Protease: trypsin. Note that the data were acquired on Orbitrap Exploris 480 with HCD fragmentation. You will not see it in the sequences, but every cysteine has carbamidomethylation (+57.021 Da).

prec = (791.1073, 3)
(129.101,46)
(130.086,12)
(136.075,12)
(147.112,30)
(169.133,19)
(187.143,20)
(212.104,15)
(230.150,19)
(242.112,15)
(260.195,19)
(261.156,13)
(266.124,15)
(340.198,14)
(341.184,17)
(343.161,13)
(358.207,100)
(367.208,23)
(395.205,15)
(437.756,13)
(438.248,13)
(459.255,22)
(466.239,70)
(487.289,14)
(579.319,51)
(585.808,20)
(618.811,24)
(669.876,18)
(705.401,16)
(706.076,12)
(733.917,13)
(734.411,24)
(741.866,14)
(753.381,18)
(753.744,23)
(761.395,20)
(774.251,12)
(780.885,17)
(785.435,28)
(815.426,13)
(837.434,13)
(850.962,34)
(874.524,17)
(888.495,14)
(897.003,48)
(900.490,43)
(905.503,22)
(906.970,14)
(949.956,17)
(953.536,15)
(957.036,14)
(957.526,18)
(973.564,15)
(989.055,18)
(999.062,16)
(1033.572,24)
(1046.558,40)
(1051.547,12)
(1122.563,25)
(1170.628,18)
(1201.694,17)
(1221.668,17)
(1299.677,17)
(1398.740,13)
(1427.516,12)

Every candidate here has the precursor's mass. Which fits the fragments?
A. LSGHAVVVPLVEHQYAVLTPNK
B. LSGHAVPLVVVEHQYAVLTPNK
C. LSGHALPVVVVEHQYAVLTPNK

Answer: C
b and y ions with a match: 23 for A, 25 for B and 27 for C.

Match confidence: firm, 99%
Interpreted peaks: y1-18 at 129.10, y1-17 at 130.09, Y immonium at 136.08, y1 at 147.11, internal PN at 212.10, a3 at 230.15, y2 at 261.16, internal HQ at 266.12, y3-18 at 340.20, y3-17 at 341.18, y3 at 358.21, a4 at 367.21, b4 at 395.21, b9^2 at 437.76, y4 at 459.26, b5 at 466.24, b10^2 at 487.29, b6 at 579.32, y10^2 at 585.81, b13^2 at 669.88, b14^2 at 733.92, precursor-17^3 at 785.44, b15^2 at 815.43, b16^2 at 850.96, b9 at 874.52, y8-17 at 888.50, y16^2 at 897.00, b17^2 at 900.49, y8 at 905.50, y17^2 at 953.54, b18^2 at 957.04, b10 at 973.56, y18^2 at 989.06, b19-17^2 at 999.06, y9 at 1033.57, y10 at 1170.63, b12 at 1201.69, y11 at 1299.68, y12 at 1398.74